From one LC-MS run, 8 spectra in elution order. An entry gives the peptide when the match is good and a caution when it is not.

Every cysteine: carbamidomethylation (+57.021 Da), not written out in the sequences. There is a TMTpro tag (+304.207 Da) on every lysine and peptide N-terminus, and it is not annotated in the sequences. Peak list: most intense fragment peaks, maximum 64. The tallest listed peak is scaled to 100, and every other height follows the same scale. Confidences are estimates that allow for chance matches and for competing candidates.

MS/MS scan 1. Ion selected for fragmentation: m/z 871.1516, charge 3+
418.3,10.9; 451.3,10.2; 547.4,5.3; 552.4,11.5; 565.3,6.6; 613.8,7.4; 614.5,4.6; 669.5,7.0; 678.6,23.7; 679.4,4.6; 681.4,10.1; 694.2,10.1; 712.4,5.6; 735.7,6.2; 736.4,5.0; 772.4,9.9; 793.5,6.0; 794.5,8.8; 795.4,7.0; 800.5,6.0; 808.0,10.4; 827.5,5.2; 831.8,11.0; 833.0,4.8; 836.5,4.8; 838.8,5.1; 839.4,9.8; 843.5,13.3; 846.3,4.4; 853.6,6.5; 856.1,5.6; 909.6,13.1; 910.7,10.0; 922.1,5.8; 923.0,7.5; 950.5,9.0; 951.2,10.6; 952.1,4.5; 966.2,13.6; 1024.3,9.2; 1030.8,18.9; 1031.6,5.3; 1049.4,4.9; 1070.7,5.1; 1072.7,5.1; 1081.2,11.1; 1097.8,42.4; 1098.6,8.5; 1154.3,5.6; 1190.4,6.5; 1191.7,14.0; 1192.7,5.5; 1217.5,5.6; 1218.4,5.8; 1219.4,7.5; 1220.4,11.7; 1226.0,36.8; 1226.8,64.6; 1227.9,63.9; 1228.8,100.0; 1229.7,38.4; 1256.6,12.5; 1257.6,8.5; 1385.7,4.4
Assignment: IFFGGGEEDEKLETK, confident, 99%
Elemental formula: C100[13C]21H190N20[15N]6O36; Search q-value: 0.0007; Protein match: Transmembrane protein 65 (TMEM65, Q6PI78); Taxon: Homo sapiens; Stretches of unproven order: G5-E7, E8-D9
Ion assignments:
418.3,10.9 [b1]; 451.3,10.2 [y1]; 547.4,5.3 [b2-H2O]; 552.4,11.5 [y2]; 565.3,6.6 [b2]; 613.8,7.4 [?]; 614.5,4.6 [?]; 669.5,7.0 [?]; 678.6,23.7 [y6^2]; 679.4,4.6 [?]; 681.4,10.1 [y3]; 694.2,10.1 [?]; 712.4,5.6 [b3]; 735.7,6.2 [?]; 736.4,5.0 [?]; 772.4,9.9 [?]; 793.5,6.0 [?]; 794.5,8.8 [y4]; 795.4,7.0 [?]; 800.5,6.0 [y8^2]; 808.0,10.4 [?]; 827.5,5.2 [?]; 831.8,11.0 [?]; 833.0,4.8 [?]; 836.5,4.8 [?]; 838.8,5.1 [?]; 839.4,9.8 [?]; 843.5,13.3 [?]; 846.3,4.4 [?]; 853.6,6.5 [?]; 856.1,5.6 [y9-H2O^2]; 909.6,13.1 [b11^2]; 910.7,10.0 [?]; 922.1,5.8 [y11^2]; 923.0,7.5 [?]; 950.5,9.0 [y12^2]; 951.2,10.6 [?]; 952.1,4.5 [?]; 966.2,13.6 [b12^2]; 1024.3,9.2 [y13^2]; 1030.8,18.9 [b13^2]; 1031.6,5.3 [?]; 1049.4,4.9 [?]; 1070.7,5.1 [?]; 1072.7,5.1 [?]; 1081.2,11.1 [b14^2]; 1097.8,42.4 [y14^2]; 1098.6,8.5 [?]; 1154.3,5.6 [?]; 1190.4,6.5 [?]; 1191.7,14.0 [?]; 1192.7,5.5 [?]; 1217.5,5.6 [?]; 1218.4,5.8 [?]; 1219.4,7.5 [?]; 1220.4,11.7 [?]; 1226.0,36.8 [?]; 1226.8,64.6 [y5]; 1227.9,63.9 [?]; 1228.8,100.0 [?]; 1229.7,38.4 [?]; 1256.6,12.5 [b9]; 1257.6,8.5 [b9+i]; 1385.7,4.4 [b10]

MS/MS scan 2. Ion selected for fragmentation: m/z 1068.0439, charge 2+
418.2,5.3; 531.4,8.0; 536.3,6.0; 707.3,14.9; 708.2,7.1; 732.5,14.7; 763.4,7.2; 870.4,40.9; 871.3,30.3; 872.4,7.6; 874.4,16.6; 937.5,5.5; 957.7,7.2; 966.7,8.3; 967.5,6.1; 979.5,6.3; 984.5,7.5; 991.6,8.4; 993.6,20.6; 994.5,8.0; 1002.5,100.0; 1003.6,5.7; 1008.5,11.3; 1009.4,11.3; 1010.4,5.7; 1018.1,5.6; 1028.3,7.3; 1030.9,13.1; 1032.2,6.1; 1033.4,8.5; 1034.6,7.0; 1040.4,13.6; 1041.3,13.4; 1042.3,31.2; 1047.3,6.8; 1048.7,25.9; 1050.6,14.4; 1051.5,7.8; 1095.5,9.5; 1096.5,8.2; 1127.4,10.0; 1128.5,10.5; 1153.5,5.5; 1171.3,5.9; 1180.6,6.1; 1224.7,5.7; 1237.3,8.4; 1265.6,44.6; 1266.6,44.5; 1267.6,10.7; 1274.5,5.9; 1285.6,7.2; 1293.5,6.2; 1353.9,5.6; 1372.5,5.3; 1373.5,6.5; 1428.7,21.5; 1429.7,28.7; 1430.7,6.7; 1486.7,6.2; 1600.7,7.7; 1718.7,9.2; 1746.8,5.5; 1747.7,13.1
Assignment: IIMTSSASGIYGNFGQAN, confident, 99%
Elemental formula: C87[13C]7H148N22[15N]2O30S; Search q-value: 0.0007; Protein match: Peroxisomal multifunctional enzyme type 2 (HSD17B4, P51659); Taxon: Homo sapiens; Stretches of unproven order: M3-T4, G9-I10, G12-N13, G15-N18
Ion assignments:
418.2,5.3 [b1]; 531.4,8.0 [b2]; 536.3,6.0 [y5]; 707.3,14.9 [y7]; 708.2,7.1 [y7+i]; 732.5,14.7 [?]; 763.4,7.2 [b4]; 870.4,40.9 [y8]; 871.3,30.3 [?]; 872.4,7.6 [?]; 874.4,16.6 [?]; 937.5,5.5 [b6]; 957.7,7.2 [?]; 966.7,8.3 [?]; 967.5,6.1 [?]; 979.5,6.3 [?]; 984.5,7.5 [?]; 991.6,8.4 [?]; 993.6,20.6 [?]; 994.5,8.0 [?]; 1002.5,100.0 [?]; 1003.6,5.7 [?]; 1008.5,11.3 [b7]; 1009.4,11.3 [?]; 1010.4,5.7 [?]; 1018.1,5.6 [?]; 1028.3,7.3 [?]; 1030.9,13.1 [?]; 1032.2,6.1 [?]; 1033.4,8.5 [?]; 1034.6,7.0 [?]; 1040.4,13.6 [y10]; 1041.3,13.4 [?]; 1042.3,31.2 [?]; 1047.3,6.8 [?]; 1048.7,25.9 [?]; 1050.6,14.4 [?]; 1051.5,7.8 [?]; 1095.5,9.5 [b8]; 1096.5,8.2 [b8+i]; 1127.4,10.0 [y11]; 1128.5,10.5 [?]; 1153.5,5.5 [?]; 1171.3,5.9 [?]; 1180.6,6.1 [y12-H2O]; 1224.7,5.7 [?]; 1237.3,8.4 [?]; 1265.6,44.6 [b10]; 1266.6,44.5 [b10+i]; 1267.6,10.7 [?]; 1274.5,5.9 [?]; 1285.6,7.2 [y13]; 1293.5,6.2 [?]; 1353.9,5.6 [?]; 1372.5,5.3 [y14]; 1373.5,6.5 [?]; 1428.7,21.5 [b11]; 1429.7,28.7 [?]; 1430.7,6.7 [?]; 1486.7,6.2 [?]; 1600.7,7.7 [?]; 1718.7,9.2 [?]; 1746.8,5.5 [b14]; 1747.7,13.1 [?]

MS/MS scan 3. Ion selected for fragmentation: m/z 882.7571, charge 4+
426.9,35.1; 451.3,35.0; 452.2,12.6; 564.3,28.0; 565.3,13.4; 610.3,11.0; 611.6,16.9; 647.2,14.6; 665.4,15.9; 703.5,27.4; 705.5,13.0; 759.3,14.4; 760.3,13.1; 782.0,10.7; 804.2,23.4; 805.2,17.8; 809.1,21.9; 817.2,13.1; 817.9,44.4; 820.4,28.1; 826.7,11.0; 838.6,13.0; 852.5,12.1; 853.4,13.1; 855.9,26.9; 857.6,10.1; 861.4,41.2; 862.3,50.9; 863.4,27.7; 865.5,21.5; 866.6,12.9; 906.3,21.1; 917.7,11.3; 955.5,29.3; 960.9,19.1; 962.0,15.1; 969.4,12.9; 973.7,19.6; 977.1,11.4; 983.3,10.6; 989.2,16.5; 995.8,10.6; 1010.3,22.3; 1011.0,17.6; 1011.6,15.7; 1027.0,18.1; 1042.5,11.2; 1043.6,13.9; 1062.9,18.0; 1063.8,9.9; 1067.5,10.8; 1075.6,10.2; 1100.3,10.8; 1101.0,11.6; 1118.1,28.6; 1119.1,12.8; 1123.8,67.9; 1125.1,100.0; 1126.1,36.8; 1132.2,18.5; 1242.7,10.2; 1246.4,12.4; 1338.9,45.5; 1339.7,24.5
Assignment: KN[Deamidated]GQLAAISDFVGKDEEFTLK, leaning, 80%
Ion assignments:
426.9,35.1 [b2^2]; 451.3,35.0 [y1]; 452.2,12.6 [y1+i]; 564.3,28.0 [y2]; 565.3,13.4 [y2+i]; 610.3,11.0 [?]; 611.6,16.9 [b6^2]; 647.2,14.6 [b7^2]; 665.4,15.9 [y3]; 703.5,27.4 [b8^2]; 705.5,13.0 [?]; 759.3,14.4 [?]; 760.3,13.1 [?]; 782.0,10.7 [?]; 804.2,23.4 [?]; 805.2,17.8 [?]; 809.1,21.9 [?]; 817.2,13.1 [?]; 817.9,44.4 [?]; 820.4,28.1 [?]; 826.7,11.0 [?]; 838.6,13.0 [?]; 852.5,12.1 [b2]; 853.4,13.1 [?]; 855.9,26.9 [?]; 857.6,10.1 [?]; 861.4,41.2 [?]; 862.3,50.9 [?]; 863.4,27.7 [?]; 865.5,21.5 [?]; 866.6,12.9 [?]; 906.3,21.1 [?]; 917.7,11.3 [?]; 955.5,29.3 [?]; 960.9,19.1 [?]; 962.0,15.1 [?]; 969.4,12.9 [?]; 973.7,19.6 [?]; 977.1,11.4 [?]; 983.3,10.6 [?]; 989.2,16.5 [?]; 995.8,10.6 [?]; 1010.3,22.3 [?]; 1011.0,17.6 [?]; 1011.6,15.7 [?]; 1027.0,18.1 [?]; 1042.5,11.2 [?]; 1043.6,13.9 [?]; 1062.9,18.0 [?]; 1063.8,9.9 [?]; 1067.5,10.8 [?]; 1075.6,10.2 [?]; 1100.3,10.8 [?]; 1101.0,11.6 [?]; 1118.1,28.6 [?]; 1119.1,12.8 [?]; 1123.8,67.9 [?]; 1125.1,100.0 [?]; 1126.1,36.8 [?]; 1132.2,18.5 [?]; 1242.7,10.2 [?]; 1246.4,12.4 [y17^2]; 1338.9,45.5 [y19^2]; 1339.7,24.5 [?]

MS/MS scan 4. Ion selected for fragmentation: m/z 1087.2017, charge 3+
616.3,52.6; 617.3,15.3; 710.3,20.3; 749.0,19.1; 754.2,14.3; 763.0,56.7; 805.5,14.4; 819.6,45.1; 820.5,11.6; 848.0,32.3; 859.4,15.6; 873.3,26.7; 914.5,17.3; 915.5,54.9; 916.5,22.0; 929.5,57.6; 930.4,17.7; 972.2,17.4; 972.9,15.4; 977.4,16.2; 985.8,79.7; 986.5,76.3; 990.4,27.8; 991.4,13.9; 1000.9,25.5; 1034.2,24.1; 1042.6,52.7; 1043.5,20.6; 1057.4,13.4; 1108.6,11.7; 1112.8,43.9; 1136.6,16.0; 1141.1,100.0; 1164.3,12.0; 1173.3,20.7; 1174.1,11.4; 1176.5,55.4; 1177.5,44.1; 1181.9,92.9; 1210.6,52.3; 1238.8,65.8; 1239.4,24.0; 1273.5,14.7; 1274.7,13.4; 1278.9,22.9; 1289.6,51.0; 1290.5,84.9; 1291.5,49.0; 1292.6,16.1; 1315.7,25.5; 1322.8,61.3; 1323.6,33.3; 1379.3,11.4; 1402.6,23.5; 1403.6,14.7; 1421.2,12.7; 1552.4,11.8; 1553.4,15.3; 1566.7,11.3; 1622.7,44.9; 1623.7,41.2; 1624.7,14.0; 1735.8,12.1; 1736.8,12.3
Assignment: DYEFMWNPHLGYILTCPSN[Deamidated]LGTGLR, confident, 98%
Elemental formula: C142[13C]7H220N34[15N]2O42S2; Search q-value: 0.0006; Protein match: Creatine kinase B-type (CKB, P12277); Taxon: Homo sapiens; Stretches of unproven order: Y2-F4, W6-N7, P8-H9, L14-C16, P17-N19, G21-R25
Ion assignments:
616.3,52.6 [y6]; 617.3,15.3 [y6+i]; 710.3,20.3 [?]; 749.0,19.1 [?]; 754.2,14.3 [?]; 763.0,56.7 [b9^2]; 805.5,14.4 [?]; 819.6,45.1 [b10^2]; 820.5,11.6 [?]; 848.0,32.3 [b11^2]; 859.4,15.6 [b4]; 873.3,26.7 [?]; 914.5,17.3 [?]; 915.5,54.9 [y9]; 916.5,22.0 [y9+i]; 929.5,57.6 [b12^2]; 930.4,17.7 [?]; 972.2,17.4 [?]; 972.9,15.4 [?]; 977.4,16.2 [?]; 985.8,79.7 [y18^2 or b13^2]; 986.5,76.3 [?]; 990.4,27.8 [b5]; 991.4,13.9 [b5+i]; 1000.9,25.5 [?]; 1034.2,24.1 [?]; 1042.6,52.7 [y19^2 or b14^2]; 1043.5,20.6 [?]; 1057.4,13.4 [y10-H2O]; 1108.6,11.7 [?]; 1112.8,43.9 [?]; 1136.6,16.0 [?]; 1141.1,100.0 [?]; 1164.3,12.0 [?]; 1173.3,20.7 [b16^2]; 1174.1,11.4 [?]; 1176.5,55.4 [y11 or b6]; 1177.5,44.1 [?]; 1181.9,92.9 [?]; 1210.6,52.3 [?]; 1238.8,65.8 [?]; 1239.4,24.0 [?]; 1273.5,14.7 [b7-NH3]; 1274.7,13.4 [?]; 1278.9,22.9 [?]; 1289.6,51.0 [y12]; 1290.5,84.9 [b7]; 1291.5,49.0 [b7+i]; 1292.6,16.1 [?]; 1315.7,25.5 [?]; 1322.8,61.3 [b19^2]; 1323.6,33.3 [?]; 1379.3,11.4 [b20^2]; 1402.6,23.5 [y13]; 1403.6,14.7 [y13+i]; 1421.2,12.7 [y24^2]; 1552.4,11.8 [?]; 1553.4,15.3 [?]; 1566.7,11.3 [?]; 1622.7,44.9 [y15]; 1623.7,41.2 [y15+i]; 1624.7,14.0 [?]; 1735.8,12.1 [y16]; 1736.8,12.3 [y16+i]

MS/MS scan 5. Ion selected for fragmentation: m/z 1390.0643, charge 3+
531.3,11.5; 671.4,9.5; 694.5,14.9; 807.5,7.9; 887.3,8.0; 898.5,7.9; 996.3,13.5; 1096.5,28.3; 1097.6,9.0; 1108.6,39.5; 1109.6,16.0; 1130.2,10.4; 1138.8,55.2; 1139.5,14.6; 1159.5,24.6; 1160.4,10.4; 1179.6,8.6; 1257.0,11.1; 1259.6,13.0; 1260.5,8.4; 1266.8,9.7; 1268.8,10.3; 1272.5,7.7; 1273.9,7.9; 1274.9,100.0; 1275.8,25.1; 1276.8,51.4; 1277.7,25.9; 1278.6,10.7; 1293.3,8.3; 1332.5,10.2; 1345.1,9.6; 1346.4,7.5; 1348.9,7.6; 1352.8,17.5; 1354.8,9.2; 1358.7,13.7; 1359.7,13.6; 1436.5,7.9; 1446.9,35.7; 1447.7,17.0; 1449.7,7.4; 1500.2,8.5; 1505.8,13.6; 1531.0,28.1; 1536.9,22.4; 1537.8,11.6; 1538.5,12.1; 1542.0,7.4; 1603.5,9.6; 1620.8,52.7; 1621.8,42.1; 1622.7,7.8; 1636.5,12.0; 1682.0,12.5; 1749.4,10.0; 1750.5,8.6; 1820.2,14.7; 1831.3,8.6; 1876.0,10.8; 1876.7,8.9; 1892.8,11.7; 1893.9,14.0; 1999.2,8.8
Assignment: LIYISSDYVFDGTNPPYREEDIPAPLNLYGK, confident, 99%
Elemental formula: C181[13C]14H293N39[15N]4O57; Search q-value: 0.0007; Protein match: Methionine adenosyltransferase 2 subunit beta (MAT2B, Q9NZL9); Taxon: Homo sapiens; Stretches of unproven order: S5-D7, G12-N14, P15-I22, P25-L26, N27-L28, G30-K31
Ion assignments:
531.3,11.5 [b2]; 671.4,9.5 [y3]; 694.5,14.9 [b3]; 807.5,7.9 [b4]; 887.3,8.0 [?]; 898.5,7.9 [y5]; 996.3,13.5 [?]; 1096.5,28.3 [b7]; 1097.6,9.0 [b7+i]; 1108.6,39.5 [y7]; 1109.6,16.0 [y7+i]; 1130.2,10.4 [?]; 1138.8,55.2 [y17^2]; 1139.5,14.6 [?]; 1159.5,24.6 [?]; 1160.4,10.4 [?]; 1179.6,8.6 [y8]; 1257.0,11.1 [?]; 1259.6,13.0 [b8]; 1260.5,8.4 [b8+i]; 1266.8,9.7 [?]; 1268.8,10.3 [?]; 1272.5,7.7 [?]; 1273.9,7.9 [?]; 1274.9,100.0 [y20^2]; 1275.8,25.1 [?]; 1276.8,51.4 [y9]; 1277.7,25.9 [y9+i]; 1278.6,10.7 [?]; 1293.3,8.3 [?]; 1332.5,10.2 [b20^2 or y21^2]; 1345.1,9.6 [?]; 1346.4,7.5 [?]; 1348.9,7.6 [?]; 1352.8,17.5 [?]; 1354.8,9.2 [?]; 1358.7,13.7 [b9]; 1359.7,13.6 [b9+i]; 1436.5,7.9 [?]; 1446.9,35.7 [b22^2]; 1447.7,17.0 [?]; 1449.7,7.4 [?]; 1500.2,8.5 [?]; 1505.8,13.6 [b10]; 1531.0,28.1 [b24^2]; 1536.9,22.4 [y24^2]; 1537.8,11.6 [?]; 1538.5,12.1 [?]; 1542.0,7.4 [?]; 1603.5,9.6 [?]; 1620.8,52.7 [b11]; 1621.8,42.1 [b11+i]; 1622.7,7.8 [?]; 1636.5,12.0 [?]; 1682.0,12.5 [?]; 1749.4,10.0 [b28^2]; 1750.5,8.6 [?]; 1820.2,14.7 [?]; 1831.3,8.6 [b29^2]; 1876.0,10.8 [y30^2]; 1876.7,8.9 [?]; 1892.8,11.7 [b14]; 1893.9,14.0 [b14+i]; 1999.2,8.8 [?]

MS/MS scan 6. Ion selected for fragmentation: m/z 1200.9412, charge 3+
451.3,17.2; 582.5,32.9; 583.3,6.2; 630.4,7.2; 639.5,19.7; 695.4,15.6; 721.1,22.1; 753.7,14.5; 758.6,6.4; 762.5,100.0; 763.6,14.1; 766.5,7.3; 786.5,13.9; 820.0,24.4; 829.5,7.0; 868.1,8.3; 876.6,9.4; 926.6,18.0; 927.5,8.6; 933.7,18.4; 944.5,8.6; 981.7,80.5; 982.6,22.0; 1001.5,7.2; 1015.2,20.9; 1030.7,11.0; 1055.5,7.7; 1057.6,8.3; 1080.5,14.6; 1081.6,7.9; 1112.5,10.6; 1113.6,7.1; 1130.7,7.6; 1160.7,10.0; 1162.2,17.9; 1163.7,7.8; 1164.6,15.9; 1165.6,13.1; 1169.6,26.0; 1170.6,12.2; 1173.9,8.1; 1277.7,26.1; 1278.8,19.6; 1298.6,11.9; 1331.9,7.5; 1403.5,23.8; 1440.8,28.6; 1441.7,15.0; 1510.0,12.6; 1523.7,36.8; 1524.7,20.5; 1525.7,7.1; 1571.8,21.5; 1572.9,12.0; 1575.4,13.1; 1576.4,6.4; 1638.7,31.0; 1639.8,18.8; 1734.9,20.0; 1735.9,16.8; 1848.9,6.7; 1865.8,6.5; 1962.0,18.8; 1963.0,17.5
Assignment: LLVGAADGYLYMYNLDPQEGGECALMK picked at isotope +1, confident, 99%
Elemental formula: C148[13C]14H253N33[15N]4O48S3; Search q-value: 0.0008; Protein match: WD repeat domain phosphoinositide-interacting protein 2 (WIPI2, Q9Y4P8); Taxon: Homo sapiens; Stretches of unproven order: L1-V3, G4-A5, P17-Q18, E22-C23
Ion assignments:
451.3,17.2 [y1]; 582.5,32.9 [y2]; 583.3,6.2 [y2+i]; 630.4,7.2 [b3]; 639.5,19.7 [b10^2]; 695.4,15.6 [y3]; 721.1,22.1 [b11^2]; 753.7,14.5 [?]; 758.6,6.4 [b5]; 762.5,100.0 [y11^2]; 763.6,14.1 [?]; 766.5,7.3 [y4]; 786.5,13.9 [b12^2]; 820.0,24.4 [y12^2]; 829.5,7.0 [b6]; 868.1,8.3 [b13^2]; 876.6,9.4 [y13^2]; 926.6,18.0 [y5 or b7-H2O]; 927.5,8.6 [?]; 933.7,18.4 [y14^2]; 944.5,8.6 [b7]; 981.7,80.5 [b15^2]; 982.6,22.0 [?]; 1001.5,7.2 [b8]; 1015.2,20.9 [y15^2]; 1030.7,11.0 [?]; 1055.5,7.7 [y6]; 1057.6,8.3 [?]; 1080.5,14.6 [y16^2]; 1081.6,7.9 [?]; 1112.5,10.6 [y7]; 1113.6,7.1 [y7+i]; 1130.7,7.6 [?]; 1160.7,10.0 [?]; 1162.2,17.9 [y17^2]; 1163.7,7.8 [?]; 1164.6,15.9 [b9]; 1165.6,13.1 [b9+i]; 1169.6,26.0 [y8]; 1170.6,12.2 [y8+i]; 1173.9,8.1 [?]; 1277.7,26.1 [b10]; 1278.8,19.6 [b10+i]; 1298.6,11.9 [y9]; 1331.9,7.5 [?]; 1403.5,23.8 [?]; 1440.8,28.6 [b11]; 1441.7,15.0 [b11+i]; 1510.0,12.6 [b25^2]; 1523.7,36.8 [y11]; 1524.7,20.5 [y11+i]; 1525.7,7.1 [?]; 1571.8,21.5 [b12]; 1572.9,12.0 [b12+i]; 1575.4,13.1 [b26^2]; 1576.4,6.4 [?]; 1638.7,31.0 [y12]; 1639.8,18.8 [y12+i]; 1734.9,20.0 [b13]; 1735.9,16.8 [b13+i]; 1848.9,6.7 [b14]; 1865.8,6.5 [y14]; 1962.0,18.8 [b15]; 1963.0,17.5 [b15+i]

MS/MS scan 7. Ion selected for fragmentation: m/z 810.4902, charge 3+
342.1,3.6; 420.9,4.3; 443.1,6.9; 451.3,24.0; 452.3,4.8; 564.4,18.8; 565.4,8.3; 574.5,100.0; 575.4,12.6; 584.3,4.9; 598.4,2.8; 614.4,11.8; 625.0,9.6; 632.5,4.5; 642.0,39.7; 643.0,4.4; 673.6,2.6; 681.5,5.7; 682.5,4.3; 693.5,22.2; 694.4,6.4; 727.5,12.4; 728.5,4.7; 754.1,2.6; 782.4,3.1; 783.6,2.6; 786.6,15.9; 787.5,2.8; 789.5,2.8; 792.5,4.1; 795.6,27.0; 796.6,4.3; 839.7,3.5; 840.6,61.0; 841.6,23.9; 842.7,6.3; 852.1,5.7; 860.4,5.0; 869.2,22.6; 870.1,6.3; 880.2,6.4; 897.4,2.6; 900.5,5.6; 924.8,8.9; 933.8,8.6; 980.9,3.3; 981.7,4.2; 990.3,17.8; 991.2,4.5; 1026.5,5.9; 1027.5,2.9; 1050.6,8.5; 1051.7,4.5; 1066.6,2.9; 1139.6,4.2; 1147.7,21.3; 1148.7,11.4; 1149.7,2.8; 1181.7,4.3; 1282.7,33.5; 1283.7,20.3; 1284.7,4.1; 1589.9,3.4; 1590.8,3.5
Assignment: PVILLPEDTPPFLELK, confident, 99%
Elemental formula: C104[13C]14H191N19[15N]4O30; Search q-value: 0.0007; Protein match: DNA mismatch repair protein Msh6 (MSH6, P52701); Taxon: Homo sapiens; Stretches of unproven order: P1-I3, P6-E7, P11-L13
Ion assignments:
342.1,3.6 [?]; 420.9,4.3 [?]; 443.1,6.9 [?]; 451.3,24.0 [y1]; 452.3,4.8 [y1+i]; 564.4,18.8 [y2]; 565.4,8.3 [y2+i]; 574.5,100.0 [y7^2]; 575.4,12.6 [?]; 584.3,4.9 [?]; 598.4,2.8 [?]; 614.4,11.8 [b3]; 625.0,9.6 [y8^2]; 632.5,4.5 [?]; 642.0,39.7 [b9^2]; 643.0,4.4 [?]; 673.6,2.6 [?]; 681.5,5.7 [b10-H2O^2]; 682.5,4.3 [?]; 693.5,22.2 [y3]; 694.4,6.4 [y3+i]; 727.5,12.4 [b4]; 728.5,4.7 [b4+i]; 754.1,2.6 [?]; 782.4,3.1 [?]; 783.6,2.6 [?]; 786.6,15.9 [y11-H2O^2]; 787.5,2.8 [?]; 789.5,2.8 [y4-NH3]; 792.5,4.1 [?]; 795.6,27.0 [y11^2]; 796.6,4.3 [?]; 839.7,3.5 [?]; 840.6,61.0 [b5]; 841.6,23.9 [b5+i]; 842.7,6.3 [?]; 852.1,5.7 [y12^2]; 860.4,5.0 [?]; 869.2,22.6 [b13^2]; 870.1,6.3 [?]; 880.2,6.4 [?]; 897.4,2.6 [?]; 900.5,5.6 [?]; 924.8,8.9 [b14-H2O^2]; 933.8,8.6 [b14^2]; 980.9,3.3 [?]; 981.7,4.2 [?]; 990.3,17.8 [b15^2]; 991.2,4.5 [?]; 1026.5,5.9 [?]; 1027.5,2.9 [?]; 1050.6,8.5 [y6]; 1051.7,4.5 [y6+i]; 1066.6,2.9 [b7]; 1139.6,4.2 [?]; 1147.7,21.3 [y7]; 1148.7,11.4 [y7+i]; 1149.7,2.8 [?]; 1181.7,4.3 [b8]; 1282.7,33.5 [b9]; 1283.7,20.3 [b9+i]; 1284.7,4.1 [?]; 1589.9,3.4 [y11]; 1590.8,3.5 [y11+i]

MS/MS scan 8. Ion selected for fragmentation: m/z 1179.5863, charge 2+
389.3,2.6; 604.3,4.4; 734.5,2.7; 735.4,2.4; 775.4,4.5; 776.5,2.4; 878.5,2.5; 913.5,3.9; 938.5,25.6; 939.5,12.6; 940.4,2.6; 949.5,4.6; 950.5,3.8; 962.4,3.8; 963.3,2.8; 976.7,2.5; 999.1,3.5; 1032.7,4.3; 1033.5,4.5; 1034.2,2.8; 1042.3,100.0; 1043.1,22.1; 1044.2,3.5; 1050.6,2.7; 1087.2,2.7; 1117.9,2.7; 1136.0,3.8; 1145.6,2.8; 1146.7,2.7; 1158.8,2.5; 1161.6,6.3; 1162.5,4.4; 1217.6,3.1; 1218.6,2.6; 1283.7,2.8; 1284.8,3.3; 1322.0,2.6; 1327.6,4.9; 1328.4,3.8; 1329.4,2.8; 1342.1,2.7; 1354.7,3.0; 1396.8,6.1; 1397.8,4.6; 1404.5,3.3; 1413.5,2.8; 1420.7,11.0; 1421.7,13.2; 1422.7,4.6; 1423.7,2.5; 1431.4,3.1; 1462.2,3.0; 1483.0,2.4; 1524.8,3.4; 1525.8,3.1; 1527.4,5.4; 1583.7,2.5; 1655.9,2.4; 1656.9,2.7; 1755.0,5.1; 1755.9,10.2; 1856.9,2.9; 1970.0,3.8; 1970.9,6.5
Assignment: LGDNAYPFTLQMVTNLPC, leaning, 70%
Ion assignments:
389.3,2.6 [y3]; 604.3,4.4 [y5]; 734.5,2.7 [?]; 735.4,2.4 [?]; 775.4,4.5 [b5]; 776.5,2.4 [b5+i]; 878.5,2.5 [?]; 913.5,3.9 [?]; 938.5,25.6 [b6]; 939.5,12.6 [b6+i]; 940.4,2.6 [?]; 949.5,4.6 [?]; 950.5,3.8 [?]; 962.4,3.8 [y8]; 963.3,2.8 [y8+i]; 976.7,2.5 [?]; 999.1,3.5 [?]; 1032.7,4.3 [?]; 1033.5,4.5 [?]; 1034.2,2.8 [?]; 1042.3,100.0 [?]; 1043.1,22.1 [?]; 1044.2,3.5 [?]; 1050.6,2.7 [?]; 1087.2,2.7 [?]; 1117.9,2.7 [?]; 1136.0,3.8 [?]; 1145.6,2.8 [?]; 1146.7,2.7 [?]; 1158.8,2.5 [?]; 1161.6,6.3 [?]; 1162.5,4.4 [?]; 1217.6,3.1 [?]; 1218.6,2.6 [?]; 1283.7,2.8 [b9]; 1284.8,3.3 [?]; 1322.0,2.6 [?]; 1327.6,4.9 [?]; 1328.4,3.8 [?]; 1329.4,2.8 [?]; 1342.1,2.7 [?]; 1354.7,3.0 [?]; 1396.8,6.1 [b10]; 1397.8,4.6 [b10+i]; 1404.5,3.3 [?]; 1413.5,2.8 [?]; 1420.7,11.0 [y12]; 1421.7,13.2 [?]; 1422.7,4.6 [?]; 1423.7,2.5 [?]; 1431.4,3.1 [?]; 1462.2,3.0 [?]; 1483.0,2.4 [?]; 1524.8,3.4 [b11]; 1525.8,3.1 [b11+i]; 1527.4,5.4 [?]; 1583.7,2.5 [y13]; 1655.9,2.4 [b12]; 1656.9,2.7 [b12+i]; 1755.0,5.1 [b13]; 1755.9,10.2 [?]; 1856.9,2.9 [?]; 1970.0,3.8 [b15]; 1970.9,6.5 [?]

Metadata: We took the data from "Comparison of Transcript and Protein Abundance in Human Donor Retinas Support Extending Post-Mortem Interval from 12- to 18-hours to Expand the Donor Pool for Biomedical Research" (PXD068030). Sample origin: Homo sapiens. Experimental condition: material: retina (macular punch inferior to fovea); mixed in multiplex: post-mortem interval 12 h and 18 h, 7 donors; fraction: high pH fraction 31% acetonitrile. Proteins were digested with trypsin. Peptides were fragmented with CID and the spectra were recorded on Orbitrap Eclipse. Expect fragment mass errors of up to 0.5 m/z.